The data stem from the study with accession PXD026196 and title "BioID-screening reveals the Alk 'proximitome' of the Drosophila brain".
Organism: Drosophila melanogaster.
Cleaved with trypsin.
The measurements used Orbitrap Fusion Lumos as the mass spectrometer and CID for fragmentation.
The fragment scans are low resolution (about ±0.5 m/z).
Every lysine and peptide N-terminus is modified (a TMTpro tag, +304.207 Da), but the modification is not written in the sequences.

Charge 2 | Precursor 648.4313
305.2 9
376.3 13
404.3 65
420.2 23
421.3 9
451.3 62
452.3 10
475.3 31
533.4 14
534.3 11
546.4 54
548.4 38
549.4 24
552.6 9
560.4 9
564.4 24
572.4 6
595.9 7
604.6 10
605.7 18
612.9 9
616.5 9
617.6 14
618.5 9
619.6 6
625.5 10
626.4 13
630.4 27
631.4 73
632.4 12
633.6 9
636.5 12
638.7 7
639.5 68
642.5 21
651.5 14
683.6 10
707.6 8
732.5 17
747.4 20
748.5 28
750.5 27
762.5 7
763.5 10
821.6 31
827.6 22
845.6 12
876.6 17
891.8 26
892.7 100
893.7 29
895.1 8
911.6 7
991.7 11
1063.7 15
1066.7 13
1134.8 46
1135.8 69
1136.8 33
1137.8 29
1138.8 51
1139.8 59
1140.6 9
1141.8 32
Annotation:
451.3,y1 +K
564.4,y2 +L
651.5,y3 +S
750.5,y4 +V
821.6,y5 +A
892.7,y6 +A
404.3,b1 +V
475.3,b2 +A
546.4,b3 +A
732.5,b5 +VS
845.6,b6 +L
827.6,b6-18
376.3,a1
639.5,precursor-18^2+
452.3,y1 M+1
893.7,y6 M+1
Sequence: VAAVSLK
Match confidence: 0.99
Also possible: none in contention
Chemical formula: C47[13C]14H108N10[15N]4O15 | Calculated mass: 1294.8470 Da | Explained intensity: 38% | Cleavages seen: 6 of 6 | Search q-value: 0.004